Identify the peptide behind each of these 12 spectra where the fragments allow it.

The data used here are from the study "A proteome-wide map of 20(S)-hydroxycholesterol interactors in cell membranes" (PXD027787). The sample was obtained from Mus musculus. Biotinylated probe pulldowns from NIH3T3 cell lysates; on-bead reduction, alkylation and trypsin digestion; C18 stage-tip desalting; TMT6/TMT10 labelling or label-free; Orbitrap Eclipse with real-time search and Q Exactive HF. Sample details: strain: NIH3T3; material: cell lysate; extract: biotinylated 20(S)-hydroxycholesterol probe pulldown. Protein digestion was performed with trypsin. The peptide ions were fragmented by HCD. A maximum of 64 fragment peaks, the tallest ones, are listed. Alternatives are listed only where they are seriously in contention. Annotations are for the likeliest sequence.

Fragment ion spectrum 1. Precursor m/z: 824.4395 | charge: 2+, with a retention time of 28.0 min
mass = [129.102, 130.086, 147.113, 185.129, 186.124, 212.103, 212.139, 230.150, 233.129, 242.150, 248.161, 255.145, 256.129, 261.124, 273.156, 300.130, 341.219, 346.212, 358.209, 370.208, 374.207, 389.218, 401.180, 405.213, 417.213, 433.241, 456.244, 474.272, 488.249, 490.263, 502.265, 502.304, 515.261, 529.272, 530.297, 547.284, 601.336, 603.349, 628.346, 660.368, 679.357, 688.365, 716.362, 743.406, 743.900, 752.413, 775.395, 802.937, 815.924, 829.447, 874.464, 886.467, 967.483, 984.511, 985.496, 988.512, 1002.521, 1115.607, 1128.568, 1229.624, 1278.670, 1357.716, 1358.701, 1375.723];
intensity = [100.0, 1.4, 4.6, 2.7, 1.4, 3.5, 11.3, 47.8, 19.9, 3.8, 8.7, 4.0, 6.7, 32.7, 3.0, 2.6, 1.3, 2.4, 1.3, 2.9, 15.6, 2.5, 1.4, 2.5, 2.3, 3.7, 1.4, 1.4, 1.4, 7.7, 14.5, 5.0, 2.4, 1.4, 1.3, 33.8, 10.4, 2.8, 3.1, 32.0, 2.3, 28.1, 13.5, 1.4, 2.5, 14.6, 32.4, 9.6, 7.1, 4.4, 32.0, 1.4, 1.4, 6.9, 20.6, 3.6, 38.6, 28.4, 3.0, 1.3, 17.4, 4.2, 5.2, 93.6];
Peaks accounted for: y10 (1115.607), y11 +Y (1278.670), y12 +P (1375.723), y12 2+ (688.365), b2 +KG (186.124), b3 +S (273.156), b4 +P (370.208), y12-H2O (1357.716), y12-NH3 (1358.701), y12-H2O 2+ (679.357), b3-H2O (255.145), b3-NH3 (256.129), b5-H2O (515.261), precursor-NH3 2+ (815.924)
Assignment: KGSPYHTGQLHPAVR (prob. 0.90)
Modified residues: none
Elemental formula: C73H114N24O20
Order not shown by the fragments: K1-G2, H6-R15

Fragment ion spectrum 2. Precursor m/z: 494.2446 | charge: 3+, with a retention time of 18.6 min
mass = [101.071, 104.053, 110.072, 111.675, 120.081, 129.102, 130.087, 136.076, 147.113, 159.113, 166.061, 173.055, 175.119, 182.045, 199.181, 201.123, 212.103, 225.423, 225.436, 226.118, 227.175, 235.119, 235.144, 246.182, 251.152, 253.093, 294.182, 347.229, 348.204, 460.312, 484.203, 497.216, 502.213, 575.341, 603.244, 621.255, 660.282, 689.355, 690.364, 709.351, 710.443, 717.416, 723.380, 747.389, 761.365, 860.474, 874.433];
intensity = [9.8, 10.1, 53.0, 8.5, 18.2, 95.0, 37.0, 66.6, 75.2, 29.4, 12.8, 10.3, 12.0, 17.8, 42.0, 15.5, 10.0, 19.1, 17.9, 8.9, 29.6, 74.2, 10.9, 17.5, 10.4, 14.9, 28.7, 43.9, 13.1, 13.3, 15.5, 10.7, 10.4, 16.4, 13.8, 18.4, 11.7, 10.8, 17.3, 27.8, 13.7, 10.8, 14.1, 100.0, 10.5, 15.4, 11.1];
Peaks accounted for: y1 +K (147.113), y2 +V (246.182), y3 +T (347.229), y4 +I (460.312), y5 +D (575.341), y6 +D (690.364), y7 +G (747.389), y8 +L (860.474), b5 (621.255), y1-H2O (129.102), y1-NH3 (130.087), b5-H2O (603.244), M immonium (104.053)
Assignment: DM(ox)KETLGDDITVK (prob. 0.99)
Modified residues: oxidation on M2
Elemental formula: C61H105N15O25S
Order not shown by the fragments: D1-T5

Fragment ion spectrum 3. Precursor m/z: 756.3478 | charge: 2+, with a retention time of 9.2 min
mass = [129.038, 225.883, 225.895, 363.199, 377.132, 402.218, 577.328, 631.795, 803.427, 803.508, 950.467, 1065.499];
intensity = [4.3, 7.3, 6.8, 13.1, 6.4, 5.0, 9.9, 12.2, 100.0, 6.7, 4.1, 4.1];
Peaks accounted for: y3 +TSR (363.199), y5 +TI (577.328), y7 +PE (803.427), y7 2+ (402.218), y8 +M(ox) (950.467), y9 +D (1065.499), internal-SSSD (377.132)
Assignment: GKSSSDM(ox)PETITSR (prob. 0.90)
Modified residues: oxidation on M7
Elemental formula: C59H102N18O26S
Order not shown by the fragments: G1-S5, P8-E9, T10-I11, T12-R14

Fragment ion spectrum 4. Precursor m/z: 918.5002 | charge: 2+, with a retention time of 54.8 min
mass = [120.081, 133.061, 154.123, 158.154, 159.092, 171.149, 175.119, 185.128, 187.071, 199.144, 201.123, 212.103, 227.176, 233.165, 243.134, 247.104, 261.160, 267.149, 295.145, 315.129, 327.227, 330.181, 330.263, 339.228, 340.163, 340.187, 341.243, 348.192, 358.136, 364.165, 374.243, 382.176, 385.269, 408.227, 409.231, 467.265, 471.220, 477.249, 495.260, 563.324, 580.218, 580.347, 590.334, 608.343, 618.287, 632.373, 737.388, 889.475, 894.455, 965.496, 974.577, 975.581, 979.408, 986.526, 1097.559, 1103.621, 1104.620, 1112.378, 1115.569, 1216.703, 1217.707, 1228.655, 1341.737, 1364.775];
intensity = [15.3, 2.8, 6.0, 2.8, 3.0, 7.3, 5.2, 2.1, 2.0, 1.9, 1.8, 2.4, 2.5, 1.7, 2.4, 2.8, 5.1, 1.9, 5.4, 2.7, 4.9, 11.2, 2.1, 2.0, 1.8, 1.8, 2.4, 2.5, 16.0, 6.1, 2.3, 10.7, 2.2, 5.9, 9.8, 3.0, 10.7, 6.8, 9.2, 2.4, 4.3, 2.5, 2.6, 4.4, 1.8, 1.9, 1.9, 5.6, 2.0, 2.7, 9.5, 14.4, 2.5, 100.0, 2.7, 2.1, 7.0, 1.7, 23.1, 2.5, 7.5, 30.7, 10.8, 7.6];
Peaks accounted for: y1 +R (175.119), y6 (632.373), y9 +GAE (889.475), y10 +P (986.526), y11 +E (1115.569), y12 +L (1228.655), y13 +L (1341.737), b2 +LS (201.123), b3 +F (348.192), b4 +F (495.260), b5 +L (608.343), y11-H2O (1097.559), b3-H2O (330.181), b4-H2O (477.249), b5-H2O (590.334), a4 (467.265), a5 (580.347), internal-LL (227.176), internal-FL-CO (233.165), internal-LE (243.134), internal-FL (261.160), internal-FF-CO (267.149), internal-FF (295.145), internal-LEP (340.187), internal-SFF-H2O (364.165), internal-FLL (374.243), internal-SFF (382.176), internal-FFL (408.227), F immonium (120.081)
Assignment: LSFFLLEPGAETGLVSR (prob. 0.99)
Modified residues: none
Elemental formula: C85H134N20O25
Order not shown by the fragments: L1-S2, G9-E11, T12-S16

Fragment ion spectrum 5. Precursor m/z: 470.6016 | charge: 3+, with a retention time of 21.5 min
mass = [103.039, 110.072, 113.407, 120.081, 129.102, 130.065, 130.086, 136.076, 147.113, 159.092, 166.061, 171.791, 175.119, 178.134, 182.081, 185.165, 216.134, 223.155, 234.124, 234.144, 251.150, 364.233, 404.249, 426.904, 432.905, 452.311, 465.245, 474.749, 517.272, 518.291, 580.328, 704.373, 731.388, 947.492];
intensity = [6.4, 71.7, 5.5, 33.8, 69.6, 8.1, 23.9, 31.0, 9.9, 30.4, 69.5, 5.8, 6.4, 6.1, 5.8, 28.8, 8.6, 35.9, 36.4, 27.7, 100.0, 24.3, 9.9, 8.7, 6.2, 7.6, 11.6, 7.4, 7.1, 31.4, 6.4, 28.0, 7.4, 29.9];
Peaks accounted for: y1 +K (147.113), y2 +S (234.144), y4 +GL (404.249), y5 +N (518.291), y6 +W (704.373), y8 +DK (947.492), y10 2+ +LV (580.328), y11 3+ +H (432.905), b2 +IH (251.150), b3 +L (364.233), y1-H2O (129.102), y1-NH3 (130.086), y2-H2O (216.134), y8-H2O 2+ (465.245), a2 (223.155), H immonium (110.072), W immonium (159.092)
Assignment: IHLVDKWNGLSK (prob. 0.99)
Modified residues: none
Elemental formula: C65H104N18O17
Order not shown by the fragments: D5-K6, G9-L10

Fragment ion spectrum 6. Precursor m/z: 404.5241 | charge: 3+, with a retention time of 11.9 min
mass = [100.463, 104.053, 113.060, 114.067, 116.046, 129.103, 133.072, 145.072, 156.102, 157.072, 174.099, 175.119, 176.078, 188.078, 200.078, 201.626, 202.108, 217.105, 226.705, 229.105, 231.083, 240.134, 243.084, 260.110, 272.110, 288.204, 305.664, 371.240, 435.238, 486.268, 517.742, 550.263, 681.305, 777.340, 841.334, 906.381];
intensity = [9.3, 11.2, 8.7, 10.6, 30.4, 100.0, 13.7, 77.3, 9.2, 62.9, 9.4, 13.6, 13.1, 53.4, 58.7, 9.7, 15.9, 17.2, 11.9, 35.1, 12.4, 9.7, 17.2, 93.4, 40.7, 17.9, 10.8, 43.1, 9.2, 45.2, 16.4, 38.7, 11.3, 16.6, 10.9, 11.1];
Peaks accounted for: y1 +R (175.119), y2 +L (288.204), y3 +M(ox) (435.238), y4 +D (550.263), y5 +M (681.305), y6 +C(cam) (841.334), b6 (777.340), y3-CH4SO (371.240), y4-CH4SO (486.268), y7-CH4SO (906.381), M immonium (104.053)
Assignment: LKEC(cam)MDM(ox)LR (prob. 0.90)
Modified residues: carbamidomethylation on C4 and oxidation on M7
Elemental formula: C48H86N14O16S3
Order not shown by the fragments: L1-E3

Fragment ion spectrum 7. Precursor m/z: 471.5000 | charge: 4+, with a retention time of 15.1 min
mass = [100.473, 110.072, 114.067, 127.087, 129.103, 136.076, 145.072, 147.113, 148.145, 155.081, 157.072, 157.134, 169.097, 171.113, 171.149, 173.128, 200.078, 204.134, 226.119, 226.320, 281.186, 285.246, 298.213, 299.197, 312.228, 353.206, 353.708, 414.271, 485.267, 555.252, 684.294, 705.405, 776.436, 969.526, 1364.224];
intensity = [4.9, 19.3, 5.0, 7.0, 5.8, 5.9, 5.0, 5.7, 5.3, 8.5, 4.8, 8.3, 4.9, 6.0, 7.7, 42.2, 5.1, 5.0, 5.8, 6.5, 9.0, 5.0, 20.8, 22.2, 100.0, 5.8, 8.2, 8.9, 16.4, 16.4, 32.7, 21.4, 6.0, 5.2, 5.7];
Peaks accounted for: y1 +K (147.113), y2 +G (204.134), y4 +PL (414.271), y7 +PGH (705.405), y7 2+ (353.206), y8 +A (776.436), b5 (555.252), b6 +E (684.294), y1-H2O (129.103), internal-GPA (226.119), H immonium (110.072)
Assignment: ARPDDEVGPAVAPGHPLGK (prob. 0.90)
Modified residues: none
Elemental formula: C82H131N25O26
Order not shown by the fragments: A1-D5, V7-V11, P13-H15, P16-L17

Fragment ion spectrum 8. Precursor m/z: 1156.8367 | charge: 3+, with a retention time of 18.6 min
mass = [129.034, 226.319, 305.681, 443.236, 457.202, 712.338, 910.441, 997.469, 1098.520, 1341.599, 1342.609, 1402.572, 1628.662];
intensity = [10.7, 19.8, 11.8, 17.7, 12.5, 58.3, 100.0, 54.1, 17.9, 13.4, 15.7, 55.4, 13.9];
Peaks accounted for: y4 (443.236), y7 +PGD (712.338), y9 +PT (910.441), y10 +S (997.469), y11 +T (1098.520), y13 +DQ (1341.599), b14 (1402.572), b16 +PE (1628.662), y13 M+1 (1342.609)
Assignment: ADGAGDEAAERTEEPESPESVDQTSPTPGDGNPR (prob. 0.60); else none of these (prob. 0.40)

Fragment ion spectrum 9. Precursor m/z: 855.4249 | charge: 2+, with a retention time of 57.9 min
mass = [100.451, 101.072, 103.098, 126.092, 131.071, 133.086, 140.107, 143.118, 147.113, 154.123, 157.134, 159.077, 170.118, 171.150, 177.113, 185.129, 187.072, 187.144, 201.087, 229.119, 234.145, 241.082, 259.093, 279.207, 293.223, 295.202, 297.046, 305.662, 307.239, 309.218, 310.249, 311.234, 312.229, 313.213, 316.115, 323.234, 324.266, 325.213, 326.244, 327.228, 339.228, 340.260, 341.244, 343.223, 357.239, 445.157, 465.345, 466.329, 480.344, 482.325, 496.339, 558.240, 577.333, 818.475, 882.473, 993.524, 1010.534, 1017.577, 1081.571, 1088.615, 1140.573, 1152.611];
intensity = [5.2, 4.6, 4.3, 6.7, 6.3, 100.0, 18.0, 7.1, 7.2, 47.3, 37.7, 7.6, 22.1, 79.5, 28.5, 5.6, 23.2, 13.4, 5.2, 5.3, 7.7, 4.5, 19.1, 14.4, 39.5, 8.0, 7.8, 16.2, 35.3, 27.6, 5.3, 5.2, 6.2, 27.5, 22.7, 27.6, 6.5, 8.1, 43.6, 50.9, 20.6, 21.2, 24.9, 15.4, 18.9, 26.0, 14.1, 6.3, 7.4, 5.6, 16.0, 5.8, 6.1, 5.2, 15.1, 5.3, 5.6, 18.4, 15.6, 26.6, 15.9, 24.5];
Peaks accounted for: y1 +K (147.113), y2 +S (234.145), y7 (882.473), y8 +Q (1010.534), y9 +A (1081.571), y10 +A (1152.611), b2 +DA (187.072), b3 +E (316.115), b4 +E (445.157), b5 +L (558.240), y5-CH4SO (577.333), y7-CH4SO (818.475), y9-CH4SO (1017.577), y10-CH4SO (1088.615), a2 (159.077), Q immonium (101.072)
Assignment: DAEELAAQLQM(ox)LFSK (prob. 0.90)
Modified residues: oxidation on M11
Elemental formula: C74H120N18O26S
Order not shown by the fragments: D1-A2, L9-F13

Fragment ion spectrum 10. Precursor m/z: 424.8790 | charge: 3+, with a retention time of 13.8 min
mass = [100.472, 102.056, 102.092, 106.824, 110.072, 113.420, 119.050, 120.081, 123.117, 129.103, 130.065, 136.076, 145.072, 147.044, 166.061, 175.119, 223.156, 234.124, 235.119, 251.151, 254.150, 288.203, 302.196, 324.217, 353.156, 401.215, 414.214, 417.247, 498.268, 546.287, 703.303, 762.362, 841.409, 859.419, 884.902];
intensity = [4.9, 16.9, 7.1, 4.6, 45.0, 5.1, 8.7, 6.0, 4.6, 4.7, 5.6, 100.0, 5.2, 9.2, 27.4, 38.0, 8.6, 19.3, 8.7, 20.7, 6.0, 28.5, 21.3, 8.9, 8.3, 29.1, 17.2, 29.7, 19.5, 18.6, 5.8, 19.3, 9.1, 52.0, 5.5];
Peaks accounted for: y1 +R (175.119), y2 +L (288.203), y3 +E (417.247), y4 +E (546.287), y6 +SE (762.362), y7 +P (859.419), b3 +YIH (414.214), y7-H2O (841.409), internal-IH-CO (223.156), internal-HP (235.119), internal-IH (251.151), E immonium (102.056), H immonium (110.072), Y immonium (136.076)
Assignment: YIHPSEEELR (prob. 0.99)
Modified residues: none
Elemental formula: C56H85N15O19
Order not shown by the fragments: Y1-H3, S5-E6

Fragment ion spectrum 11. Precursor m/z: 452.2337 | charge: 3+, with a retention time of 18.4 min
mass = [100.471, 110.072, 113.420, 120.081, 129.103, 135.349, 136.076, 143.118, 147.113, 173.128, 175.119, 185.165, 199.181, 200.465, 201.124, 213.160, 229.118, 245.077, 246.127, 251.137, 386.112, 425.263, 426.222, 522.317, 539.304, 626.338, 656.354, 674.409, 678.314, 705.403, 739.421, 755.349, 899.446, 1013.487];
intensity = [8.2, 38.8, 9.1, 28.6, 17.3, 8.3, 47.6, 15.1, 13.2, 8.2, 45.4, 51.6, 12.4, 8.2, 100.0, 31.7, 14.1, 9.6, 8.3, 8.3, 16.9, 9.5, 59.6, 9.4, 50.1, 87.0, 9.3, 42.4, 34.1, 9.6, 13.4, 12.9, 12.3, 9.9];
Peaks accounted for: y1 +R (175.119), y4 +GGH (426.222), y5 +L (539.304), y6 +S (626.338), y7 +L (739.421), y8 +C(cam) (899.446), y9 +N (1013.487), b2 +VL (213.160), a2 (185.165), internal-LS-CO (173.128), internal-LS (201.124), H immonium (110.072)
Assignment: VLENC(cam)LSLGGHR (prob. 0.99)
Modified residues: carbamidomethylation on C5
Elemental formula: C56H95N19O18S
Order not shown by the fragments: V1-L2, G9-H11

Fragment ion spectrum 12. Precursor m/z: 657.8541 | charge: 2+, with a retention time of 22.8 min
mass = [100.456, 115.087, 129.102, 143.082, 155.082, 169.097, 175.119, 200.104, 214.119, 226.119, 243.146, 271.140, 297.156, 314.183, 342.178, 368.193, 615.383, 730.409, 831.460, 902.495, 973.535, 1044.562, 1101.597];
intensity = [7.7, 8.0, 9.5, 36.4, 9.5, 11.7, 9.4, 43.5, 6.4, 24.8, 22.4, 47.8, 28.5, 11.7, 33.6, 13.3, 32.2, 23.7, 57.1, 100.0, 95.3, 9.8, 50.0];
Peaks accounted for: y1 +R (175.119), y5 (615.383), y6 +D (730.409), y7 +T (831.460), y8 +A (902.495), y9 +A (973.535), y10 +A (1044.562), y11 +G (1101.597), b2 +AA (143.082), b3 +A (214.119), b4 +G (271.140), b5 +A (342.178), a2 (115.087), a4 (243.146), a5 (314.183), internal-AAG (200.104)
Assignment: AAAGAAATDLEVVR (prob. 0.99)
Modified residues: none
Elemental formula: C55H95N17O20
Order not shown by the fragments: L10-V13